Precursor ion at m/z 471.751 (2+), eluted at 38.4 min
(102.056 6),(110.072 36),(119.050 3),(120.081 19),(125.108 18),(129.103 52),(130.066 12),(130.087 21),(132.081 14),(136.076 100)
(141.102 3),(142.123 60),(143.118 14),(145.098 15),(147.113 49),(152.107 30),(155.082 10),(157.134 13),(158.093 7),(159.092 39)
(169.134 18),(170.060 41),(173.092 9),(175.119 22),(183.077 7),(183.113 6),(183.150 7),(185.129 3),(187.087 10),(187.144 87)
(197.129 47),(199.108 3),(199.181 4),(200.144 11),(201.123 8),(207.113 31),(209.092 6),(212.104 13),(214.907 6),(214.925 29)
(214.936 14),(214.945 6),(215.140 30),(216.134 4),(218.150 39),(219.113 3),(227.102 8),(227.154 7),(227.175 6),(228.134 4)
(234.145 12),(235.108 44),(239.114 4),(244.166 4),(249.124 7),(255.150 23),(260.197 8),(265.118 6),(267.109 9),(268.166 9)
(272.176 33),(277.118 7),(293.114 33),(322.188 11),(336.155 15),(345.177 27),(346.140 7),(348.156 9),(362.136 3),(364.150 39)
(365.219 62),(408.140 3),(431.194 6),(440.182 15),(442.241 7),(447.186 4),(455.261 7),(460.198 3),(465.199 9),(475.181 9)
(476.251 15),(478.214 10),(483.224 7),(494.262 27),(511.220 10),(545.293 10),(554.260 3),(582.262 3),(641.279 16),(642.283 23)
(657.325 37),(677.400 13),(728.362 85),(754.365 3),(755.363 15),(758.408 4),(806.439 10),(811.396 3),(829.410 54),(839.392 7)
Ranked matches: {"LTAYEFAK": 0.99}
PTMs: none | Theoretical neutral mass: 941.4858 Da | Share of listed intensity explained: 47% | Bond coverage: 7 of 7 | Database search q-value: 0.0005 | Source protein: Estradiol 17-beta-dehydrogenase 11 (HSD17B11, Q8NBQ5) | Position in protein: 51-58 | Protein's organism: Homo sapiens | Residues whose order the peaks leave open: none
Peak annotations: 102.06: Imm-E, 120.08: Imm-F, 129.10: y1-H2O, 130.09: y1-NH3, 136.08: Imm-Y, 147.11: y1, 187.14: a2, 197.13: b2-H2O, 201.12: y2-NH3, 215.14: b2, 218.15: y2, 268.17: b3-H2O, 336.16: internal TAY, 346.14: internal AYE-H2O, 348.16: internal EFA, 364.15: internal AYE, 365.22: y3, 440.18: internal YEF, 465.20: internal TAYE, 476.25: y4-H2O, 494.26: y4, 511.22: internal AYEF, 657.33: y5, 728.36: y6, 811.40: y7-H2O, 829.41: y7

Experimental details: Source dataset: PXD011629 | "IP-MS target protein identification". The sample: material: SDS-PAGE gel band of immunoprecipitate; treatment: immunoprecipitation with monoclonal antibody; extract: antibody pull-down, in-gel digest. The proteins were cleaved with trypsin. The fragmentation method was HCD.